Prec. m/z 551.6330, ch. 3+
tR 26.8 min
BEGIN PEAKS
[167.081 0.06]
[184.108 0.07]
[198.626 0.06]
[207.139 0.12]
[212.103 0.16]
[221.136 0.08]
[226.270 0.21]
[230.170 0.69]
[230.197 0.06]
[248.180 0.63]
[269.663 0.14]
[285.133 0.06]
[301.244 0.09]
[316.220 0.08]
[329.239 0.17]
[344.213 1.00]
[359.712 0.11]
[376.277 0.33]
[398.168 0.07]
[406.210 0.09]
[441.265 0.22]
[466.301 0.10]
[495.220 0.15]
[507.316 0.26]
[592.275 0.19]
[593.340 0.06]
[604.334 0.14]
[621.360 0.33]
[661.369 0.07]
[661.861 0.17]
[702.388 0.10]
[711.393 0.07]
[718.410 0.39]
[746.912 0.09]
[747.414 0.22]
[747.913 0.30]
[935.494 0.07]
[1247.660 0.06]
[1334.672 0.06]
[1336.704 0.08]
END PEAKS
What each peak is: [(376.277, "y1+ +K[TMT6plex]"), (507.316, "y2+ +M"), (621.360, "y3+ +N"), (718.410, "y4+ +P"), (359.712, "y4++"), (344.213, "b1+ +[TMT6plex]-N"), (441.265, "b2+ +P"), (604.334, "y3-NH3+"), (316.220, "a1+"), (398.168, "internal PNAD"), (406.210, "internal PPPN"), (495.220, "internal PPNAD"), (592.275, "internal PPPNAD"), (230.170, "whole tag")]
Best candidate: [TMT6plex]-NPPPNADPNMK[TMT6plex] (0.99)
Mods: a TMT 6/10/11-plex tag on the N-terminus and a TMT 6/10/11-plex tag on K11
Calculated monoisotopic mass: 1651.8758 Da
Precursor mass error: +0.8 ppm
From protein: Far upstream element-binding protein 1 (FUBP1, Q96AE4)
Protein positions: 415-425
Species: Homo sapiens
Precursor neutral mass: 1651.877 Da
Residues the ladder does not order: P3-D7

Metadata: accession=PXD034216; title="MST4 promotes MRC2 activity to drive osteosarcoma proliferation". Sample origin: Homo sapiens. Experimental condition: strain: SaOS-2; material: osteosarcoma cells; tmt mix: MST4 overexpression and empty vector control, three replicates each. Protein digestion was performed with trypsin. Spectra from Orbitrap Fusion, fragmentation method HCD.